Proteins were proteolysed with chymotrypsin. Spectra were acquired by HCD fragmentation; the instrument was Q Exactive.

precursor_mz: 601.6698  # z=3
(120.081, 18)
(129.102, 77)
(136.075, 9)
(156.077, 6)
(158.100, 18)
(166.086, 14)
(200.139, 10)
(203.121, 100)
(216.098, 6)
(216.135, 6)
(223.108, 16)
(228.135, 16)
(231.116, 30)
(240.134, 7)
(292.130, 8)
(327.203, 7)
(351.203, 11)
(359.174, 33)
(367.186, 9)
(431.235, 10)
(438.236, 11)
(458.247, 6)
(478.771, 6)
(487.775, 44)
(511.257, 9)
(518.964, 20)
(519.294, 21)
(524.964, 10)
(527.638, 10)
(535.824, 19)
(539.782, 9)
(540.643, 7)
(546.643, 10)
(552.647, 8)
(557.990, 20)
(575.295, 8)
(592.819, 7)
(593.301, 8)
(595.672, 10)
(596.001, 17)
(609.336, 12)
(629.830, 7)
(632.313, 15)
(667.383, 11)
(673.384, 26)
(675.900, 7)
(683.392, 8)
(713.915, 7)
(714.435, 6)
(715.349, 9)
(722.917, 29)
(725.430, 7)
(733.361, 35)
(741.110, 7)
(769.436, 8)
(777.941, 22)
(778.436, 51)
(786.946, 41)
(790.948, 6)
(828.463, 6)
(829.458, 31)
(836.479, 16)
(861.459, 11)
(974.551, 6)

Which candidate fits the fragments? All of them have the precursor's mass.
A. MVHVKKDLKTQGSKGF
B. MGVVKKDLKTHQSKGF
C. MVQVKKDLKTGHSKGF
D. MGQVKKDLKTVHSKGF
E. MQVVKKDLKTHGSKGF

C: MVQVKKDLKTGHSKGF. Ion matches (b and y): 9 for A, 7 for B, 25 for C, 8 for D and 22 for E.

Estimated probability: 0.99
Labelled peaks: 166.086: y1; 223.108: y2; 351.203: y3; 438.236: y4; 575.295: y5; 632.313: y6; 733.361: y7; 367.186: y7^2; 861.459: y8; 431.235: y8^2; 974.551: y9; 487.775: y9^2; 609.336: y11^2; 673.384: y12^2; 722.917: y13^2; 786.946: y14^2; 524.964: y14^3; 836.479: y15^2; 557.990: y15^3; 231.116: b2; 359.174: b3; 458.247: b4; 714.435: b6; 829.458: b7; 535.824: b9^2; 683.392: b12^2; 790.948: b14^2; 715.349: y7-H2O; 478.771: y9-H2O^2; 713.915: y13-H2O^2; 777.941: y14-H2O^2; 778.436: y14-NH3^2; 203.121: a2; 595.672: precursor-H2O^3; 596.001: precursor-NH3^3; 200.139: int. VQ-CO; 216.135: int. SK; 228.135: int. VQ; 327.203: int. VQV; 120.081: immonium F